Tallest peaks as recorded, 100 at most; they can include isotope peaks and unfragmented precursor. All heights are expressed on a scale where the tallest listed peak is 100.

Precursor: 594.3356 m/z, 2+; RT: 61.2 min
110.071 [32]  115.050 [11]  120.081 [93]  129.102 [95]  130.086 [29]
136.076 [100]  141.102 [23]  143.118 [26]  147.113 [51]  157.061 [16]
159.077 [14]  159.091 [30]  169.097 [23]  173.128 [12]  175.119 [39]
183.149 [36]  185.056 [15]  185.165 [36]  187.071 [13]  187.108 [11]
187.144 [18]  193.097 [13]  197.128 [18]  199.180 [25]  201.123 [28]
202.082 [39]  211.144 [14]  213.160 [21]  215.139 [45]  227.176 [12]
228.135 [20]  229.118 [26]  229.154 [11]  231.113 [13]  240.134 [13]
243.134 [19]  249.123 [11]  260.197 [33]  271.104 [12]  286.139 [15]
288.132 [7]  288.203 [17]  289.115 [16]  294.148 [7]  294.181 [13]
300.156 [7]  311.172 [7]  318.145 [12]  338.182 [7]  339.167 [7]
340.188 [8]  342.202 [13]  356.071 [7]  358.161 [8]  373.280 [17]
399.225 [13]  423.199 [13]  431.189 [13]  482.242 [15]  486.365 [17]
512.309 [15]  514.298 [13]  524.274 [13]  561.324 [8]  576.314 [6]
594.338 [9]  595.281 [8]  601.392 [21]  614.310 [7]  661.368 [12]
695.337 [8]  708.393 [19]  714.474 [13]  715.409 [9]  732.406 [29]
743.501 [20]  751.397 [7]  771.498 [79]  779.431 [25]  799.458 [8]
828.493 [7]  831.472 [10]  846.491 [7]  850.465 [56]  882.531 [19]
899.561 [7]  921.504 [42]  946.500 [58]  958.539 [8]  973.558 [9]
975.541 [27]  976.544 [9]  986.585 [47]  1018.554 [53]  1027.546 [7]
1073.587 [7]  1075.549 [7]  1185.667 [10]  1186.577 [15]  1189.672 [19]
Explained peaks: y1-H2O (129.102); y7 (771.498); y1 (147.113); y9 (986.585); b2 (202.082); y2 (260.197); y1-NH3 (130.086); y5 (601.392); y8-NH3 (882.531); y4 (486.365); y3 (373.280); b3 (289.115); b2-NH3 (185.056); y6 (714.474); b3-H2O (271.104); prec^2 (594.338); y8 (899.561)
Top hit: SNSQGLDLILK - 0.99
Matched intensity: 25% | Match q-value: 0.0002

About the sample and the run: The sample was digested using trypsin. Instrument of acquisition: Orbitrap Exploris 480.